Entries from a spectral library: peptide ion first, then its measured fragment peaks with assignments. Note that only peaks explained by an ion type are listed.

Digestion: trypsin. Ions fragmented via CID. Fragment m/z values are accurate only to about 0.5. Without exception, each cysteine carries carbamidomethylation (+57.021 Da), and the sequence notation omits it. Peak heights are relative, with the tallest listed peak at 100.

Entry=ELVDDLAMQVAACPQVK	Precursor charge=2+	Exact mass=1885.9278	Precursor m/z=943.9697
mz|rel. int.|Ion
471.13|92|y4
631.24|94|y5
632.13|29|y5 iso1
702.21|100|y6
703.12|35|y6 iso1
715.94|23|y13²⁺
773.33|86|y7
774.40|43|y7 iso1
879.49|32|y16²⁺
887.21|24|b8
1185.45|37|b11
1256.51|53|b12
1257.56|38|b12 iso1
1416.39|53|b13
1417.35|37|b13 iso1
ID confidence: near certain, 99%

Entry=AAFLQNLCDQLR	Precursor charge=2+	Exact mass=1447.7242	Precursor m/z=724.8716
mz|rel. int.|Ion
403.12|40|b4
531.22|87|y4 or b5
580.24|41|y9²⁺
628.19|35|b6-NH3
645.22|59|b6
653.65|84|y10²⁺
691.14|100|y5
715.89|76|prec-H2O²⁺
758.30|56|b7
804.14|59|y6
901.33|28|b8-NH3 or y7-NH3
918.37|91|y7
919.22|68|y7 iso1
1046.37|48|y8
ID confidence: near certain, 99%

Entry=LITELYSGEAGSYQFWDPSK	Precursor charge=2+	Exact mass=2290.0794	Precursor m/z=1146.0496
mz|rel. int.|Ion
331.11|19|y3
446.08|46|y4
632.20|23|y5
733.18|31|b6
779.27|44|y6
780.23|20|y6 iso1
820.26|15|b7
890.15|22|y7-NH3
907.24|28|y7
908.36|21|y7 iso1
1006.38|40|b9
1007.40|14|b9 iso1
1024.00|18|y18-H2O²⁺
1059.31|25|b10-H2O
1070.31|29|y8
1077.34|52|b10
1157.36|32|y9
1214.41|100|y10
1215.45|69|y10 iso1
1285.36|52|y11
1286.33|48|y11 iso1
1471.48|30|y13
1512.54|16|b14
1558.51|25|y14
1721.50|22|y15
1960.61|28|b17
1961.58|41|b17 iso1
ID confidence: near certain, 99%